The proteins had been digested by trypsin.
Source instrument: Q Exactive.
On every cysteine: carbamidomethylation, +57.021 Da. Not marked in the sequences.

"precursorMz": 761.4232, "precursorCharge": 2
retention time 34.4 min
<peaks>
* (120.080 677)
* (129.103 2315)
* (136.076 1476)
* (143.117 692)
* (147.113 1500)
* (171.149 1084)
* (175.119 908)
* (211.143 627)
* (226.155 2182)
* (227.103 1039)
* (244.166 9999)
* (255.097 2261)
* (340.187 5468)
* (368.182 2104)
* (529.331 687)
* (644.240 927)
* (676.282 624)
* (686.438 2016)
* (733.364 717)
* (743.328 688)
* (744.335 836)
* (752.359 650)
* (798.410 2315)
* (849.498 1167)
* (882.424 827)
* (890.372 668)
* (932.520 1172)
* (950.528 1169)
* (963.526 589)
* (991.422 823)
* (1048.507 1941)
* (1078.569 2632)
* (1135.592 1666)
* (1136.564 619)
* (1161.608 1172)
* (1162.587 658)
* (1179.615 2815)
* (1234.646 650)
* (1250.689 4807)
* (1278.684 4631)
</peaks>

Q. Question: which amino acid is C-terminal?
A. Lysine, i.e. K.

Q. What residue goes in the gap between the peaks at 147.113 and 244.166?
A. The peaks are 97.053 apart, matching proline (P) with residue mass 97.053.

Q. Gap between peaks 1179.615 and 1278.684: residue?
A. Observed 99.069, residue mass 99.068, matched to valine (V).

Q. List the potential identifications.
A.
* RVVFALYNDTVPK, high, 99%

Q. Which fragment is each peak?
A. 244.166: y2; 1250.689: a11; 1278.684: b11; 1179.615: b10; 1078.569: b9; 129.103: y1-H2O; 226.155: y2-H2O; 686.438: b6; 147.113: y1; 136.076: immonium Y; 1161.608: b10-H2O; 849.498: b7; 120.080: immonium F; 1162.587: b10-NH3

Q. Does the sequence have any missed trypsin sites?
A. Number missed: 1, directly after R1.